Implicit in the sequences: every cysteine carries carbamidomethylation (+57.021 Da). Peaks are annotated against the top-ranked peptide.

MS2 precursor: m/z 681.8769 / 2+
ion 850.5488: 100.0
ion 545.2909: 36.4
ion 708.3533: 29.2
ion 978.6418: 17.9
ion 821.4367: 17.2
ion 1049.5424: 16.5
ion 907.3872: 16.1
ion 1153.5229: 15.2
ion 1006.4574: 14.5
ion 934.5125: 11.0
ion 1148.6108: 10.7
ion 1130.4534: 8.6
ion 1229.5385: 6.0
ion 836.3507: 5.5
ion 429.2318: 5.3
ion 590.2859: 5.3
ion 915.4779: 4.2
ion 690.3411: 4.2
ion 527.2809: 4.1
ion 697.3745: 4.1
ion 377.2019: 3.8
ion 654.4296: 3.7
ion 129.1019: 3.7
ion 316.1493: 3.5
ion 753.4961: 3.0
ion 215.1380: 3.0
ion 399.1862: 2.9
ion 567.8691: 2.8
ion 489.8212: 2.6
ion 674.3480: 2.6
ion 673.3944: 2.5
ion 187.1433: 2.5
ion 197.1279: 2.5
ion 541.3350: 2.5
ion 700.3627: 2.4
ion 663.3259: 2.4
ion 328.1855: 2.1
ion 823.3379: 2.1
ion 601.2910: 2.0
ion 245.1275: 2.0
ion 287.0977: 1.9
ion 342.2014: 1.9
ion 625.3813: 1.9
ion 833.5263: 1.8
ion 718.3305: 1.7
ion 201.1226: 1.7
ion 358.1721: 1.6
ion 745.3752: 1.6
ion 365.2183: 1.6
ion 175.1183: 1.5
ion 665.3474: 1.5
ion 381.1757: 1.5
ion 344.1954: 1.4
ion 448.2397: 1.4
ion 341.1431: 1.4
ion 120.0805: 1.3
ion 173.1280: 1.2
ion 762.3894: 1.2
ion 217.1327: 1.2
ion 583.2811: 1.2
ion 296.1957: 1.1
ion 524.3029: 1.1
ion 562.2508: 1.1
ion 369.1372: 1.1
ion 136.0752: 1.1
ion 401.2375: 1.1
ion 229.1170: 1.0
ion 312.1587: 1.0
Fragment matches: 377.2019 y3 +TEK; 448.2397 y4 +A; 545.2909 y5 +P; 708.3533 y6 +Y; 821.4367 y7 +I; 934.5125 y8 +I; 1049.5424 y9 +D; 1148.6108 y10 +V; 215.1380 b2 +IT; 429.2318 b4 +VD; 129.1019 y1-H2O; 527.2809 y5-H2O; 690.3411 y6-H2O; 197.1279 b2-H2O; 296.1957 b3-H2O; 524.3029 b5-H2O; 187.1433 a2; 401.2375 a4; 316.1493 TVD internal; 328.1855 VDI internal; 342.2014 DII internal; 399.1862 PATE internal; 136.0752 immonium Y
Assignment: ITVDIIYPATEK
Match confidence: high
Other contenders: none close
Modifications: none
Chemical formula: C63H103N13O20
Monoisotopic mass: 1361.7442 Da
Bonds covered: 8 of 11
Precursor neutral mass: 1361.739 Da

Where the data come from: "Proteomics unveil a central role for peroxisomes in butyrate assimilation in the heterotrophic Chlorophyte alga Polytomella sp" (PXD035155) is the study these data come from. Source species: Polytomella sp. SAG 198.80. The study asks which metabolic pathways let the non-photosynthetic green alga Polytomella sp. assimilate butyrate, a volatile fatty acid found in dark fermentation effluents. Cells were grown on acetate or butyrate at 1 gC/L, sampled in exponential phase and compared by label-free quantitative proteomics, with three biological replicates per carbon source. The sample: strain: SAG 198.80; material: cells; medium: HBP medium with butyrate (1 gC/L); time: exponential growth phase. The proteins underwent trypsin digestion. Which instrument? Q Exactive HF.